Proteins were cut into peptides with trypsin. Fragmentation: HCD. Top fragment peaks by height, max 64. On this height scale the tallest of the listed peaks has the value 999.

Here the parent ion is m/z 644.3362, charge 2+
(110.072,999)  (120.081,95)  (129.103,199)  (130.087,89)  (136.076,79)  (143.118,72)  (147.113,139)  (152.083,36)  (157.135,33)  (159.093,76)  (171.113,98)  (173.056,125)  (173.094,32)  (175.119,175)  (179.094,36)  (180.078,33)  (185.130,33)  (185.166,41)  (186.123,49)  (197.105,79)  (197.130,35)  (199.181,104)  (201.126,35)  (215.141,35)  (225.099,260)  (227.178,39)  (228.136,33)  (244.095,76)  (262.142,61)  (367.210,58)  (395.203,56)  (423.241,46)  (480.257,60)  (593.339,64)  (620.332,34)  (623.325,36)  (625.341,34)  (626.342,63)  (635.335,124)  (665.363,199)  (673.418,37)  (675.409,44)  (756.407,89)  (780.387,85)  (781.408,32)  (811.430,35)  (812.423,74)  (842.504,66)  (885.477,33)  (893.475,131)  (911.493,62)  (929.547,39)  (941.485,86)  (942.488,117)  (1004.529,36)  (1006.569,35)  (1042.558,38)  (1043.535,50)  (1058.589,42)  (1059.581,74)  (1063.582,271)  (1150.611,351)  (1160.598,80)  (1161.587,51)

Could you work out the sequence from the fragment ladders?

Precursor m/z 644.3362, charge 2+, neutral mass 1286.658 Da.

y ladder (C-terminus first), start = water + proton (19.018):
y1 175.119: +156.101 = R
y3 423.241: +248.122 = a gap that may be F + T (this step gives no order)
y5 665.363: +242.122 = a gap that may be E + L/I, or K + N (this step gives no order)
y6 780.387: +115.024 = D
y7 893.475: +113.088 = L/I
y8 1006.569: +113.094 = L/I
y9 1063.582: +57.013 = G
y10 1150.611: +87.029 = S
Going from the last y ion to the whole peptide (MH+): 137.05 = H

b series (read from the N-terminus; start 1.007, a proton):
b2 225.099: +224.092 = a gap that may be H + S (this step gives no order)
b4 395.203: +170.104 = a gap that may be A + V, or G + L/I (this step gives no order)
b6 623.325: +228.122 = a gap that may be D + L/I, or E + V (this step gives no order)

The steps fix HSGLLD[242.122][248.122]R, where a mass stands for residues that they leave open. Each L may be isoleucine.

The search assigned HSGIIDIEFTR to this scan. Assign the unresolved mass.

Gap 242.122 -> IE (242.127)
Gap 248.122 -> FT (248.116)
Calculated mass 1286.662 Da; observed 1286.658 Da.

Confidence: confident, 99%
Peaks accounted for: 110.07 Imm-H; 120.08 Imm-F; 143.12 internal GI-28; 171.11 internal GI; 175.12 y(1); 197.11 a(2); 199.18 internal II-28; 225.10 b(2); 227.18 internal II; 367.21 a(4); 395.20 b(4); 423.24 y(3); 623.33 b(6); 635.34 precursor-18^2; 665.36 y(5); 780.39 y(6); 893.48 y(7); 1006.57 y(8); 1063.58 y(9); 1150.61 y(10)